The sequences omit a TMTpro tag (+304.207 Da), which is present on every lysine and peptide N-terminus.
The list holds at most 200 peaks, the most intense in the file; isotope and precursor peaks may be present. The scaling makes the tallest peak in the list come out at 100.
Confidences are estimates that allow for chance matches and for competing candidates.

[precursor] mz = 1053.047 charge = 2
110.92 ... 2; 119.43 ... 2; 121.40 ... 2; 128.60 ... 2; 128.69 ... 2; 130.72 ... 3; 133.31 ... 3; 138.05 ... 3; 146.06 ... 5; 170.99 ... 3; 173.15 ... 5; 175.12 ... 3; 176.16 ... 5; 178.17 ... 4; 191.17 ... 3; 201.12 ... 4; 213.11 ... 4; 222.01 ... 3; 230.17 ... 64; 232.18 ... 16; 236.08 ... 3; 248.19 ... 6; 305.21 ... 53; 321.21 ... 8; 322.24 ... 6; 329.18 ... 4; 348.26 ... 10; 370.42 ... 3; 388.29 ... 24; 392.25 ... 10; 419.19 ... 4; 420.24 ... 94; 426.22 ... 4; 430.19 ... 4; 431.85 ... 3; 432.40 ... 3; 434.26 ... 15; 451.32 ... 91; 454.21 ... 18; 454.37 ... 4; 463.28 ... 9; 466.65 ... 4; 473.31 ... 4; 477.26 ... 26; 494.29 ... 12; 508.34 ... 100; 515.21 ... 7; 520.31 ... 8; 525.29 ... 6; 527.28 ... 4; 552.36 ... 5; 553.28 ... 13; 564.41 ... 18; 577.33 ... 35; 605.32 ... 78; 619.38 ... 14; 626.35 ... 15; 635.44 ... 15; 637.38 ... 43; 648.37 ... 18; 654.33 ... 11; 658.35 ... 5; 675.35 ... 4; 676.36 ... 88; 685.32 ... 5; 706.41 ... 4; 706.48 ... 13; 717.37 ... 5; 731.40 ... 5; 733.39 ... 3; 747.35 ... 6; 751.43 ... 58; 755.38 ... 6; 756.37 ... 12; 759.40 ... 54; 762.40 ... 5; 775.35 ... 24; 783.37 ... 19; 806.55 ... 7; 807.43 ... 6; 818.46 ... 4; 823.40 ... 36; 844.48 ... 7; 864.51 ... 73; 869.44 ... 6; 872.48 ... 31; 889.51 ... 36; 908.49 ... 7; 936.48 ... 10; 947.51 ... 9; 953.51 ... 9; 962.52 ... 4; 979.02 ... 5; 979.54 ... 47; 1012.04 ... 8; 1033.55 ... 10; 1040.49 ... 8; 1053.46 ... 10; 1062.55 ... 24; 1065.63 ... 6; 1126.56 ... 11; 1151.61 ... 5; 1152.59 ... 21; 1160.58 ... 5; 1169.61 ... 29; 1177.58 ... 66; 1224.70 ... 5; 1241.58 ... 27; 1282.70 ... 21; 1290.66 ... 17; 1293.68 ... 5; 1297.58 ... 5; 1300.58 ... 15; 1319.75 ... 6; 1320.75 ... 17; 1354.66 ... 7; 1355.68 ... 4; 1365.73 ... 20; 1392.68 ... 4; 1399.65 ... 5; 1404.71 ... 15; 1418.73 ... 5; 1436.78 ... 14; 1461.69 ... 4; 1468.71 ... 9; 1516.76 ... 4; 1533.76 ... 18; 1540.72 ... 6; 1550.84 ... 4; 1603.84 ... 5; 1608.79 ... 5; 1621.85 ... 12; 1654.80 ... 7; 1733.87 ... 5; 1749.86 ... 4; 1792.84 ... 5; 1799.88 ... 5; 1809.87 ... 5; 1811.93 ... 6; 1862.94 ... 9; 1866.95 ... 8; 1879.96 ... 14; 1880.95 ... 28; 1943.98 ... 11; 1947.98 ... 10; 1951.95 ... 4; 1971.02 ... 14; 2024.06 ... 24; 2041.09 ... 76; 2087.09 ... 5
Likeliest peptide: DGQAM[+15.9949]LW[+3.9949]DLNEGK
Probability correct: 0.90
PTMs: oxidation on M5 and oxidation to kynurenine on W7; Monoisotopic mass: 2104.0756 Da; Matched intensity: 57%; Bonds covered: 12 of 12; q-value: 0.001; Source protein: Small ribosomal subunit protein RACK1 (Rack1, P68040); Residues: 213-225; Taxon: Mus musculus; Measured neutral mass: 2104.079 Da; Stretches of unproven order: none
Labelled peaks:
508.34	y2
420.24	b1
451.32	y1
676.36	b4
605.32	b3
864.51	y5
1177.58	b8-CH4SO
751.43	y4
759.40	b5-CH4SO
305.21	tag ion
979.54	y6
637.38	y3
823.40	b5
577.33	a3
872.48	b6-CH4SO
1169.61	y7
1241.58	b8
477.26	b2
1062.55	b7-CH4SO
1152.59	y7-NH3
1282.70	y8
1365.73	y9-CH4SO
648.37	a4
1533.76	b11-CH4SO
1290.66	b9-CH4SO
1404.71	b10-CH4SO
1436.78	y10-CH4SO
619.38	y3-H2O
1621.85	y12-CH4SO
1126.56	b7
936.48	b6
392.25	a1
1468.71	b10
908.49	a6
1354.66	b9
658.35	b4-H2O
1151.61	y7-H2O
962.52	y6-NH3
419.19	int(LW[+3.9949]D)

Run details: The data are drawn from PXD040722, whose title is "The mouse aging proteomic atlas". Taxonomy: Mus musculus. Sample details: strain: C57BL/6J; genotype: wild type; mixed in run: ages 6, 15, 24 and 30 months. Proteins were subjected to digestion with trypsin. MS instrument: Orbitrap Fusion Lumos.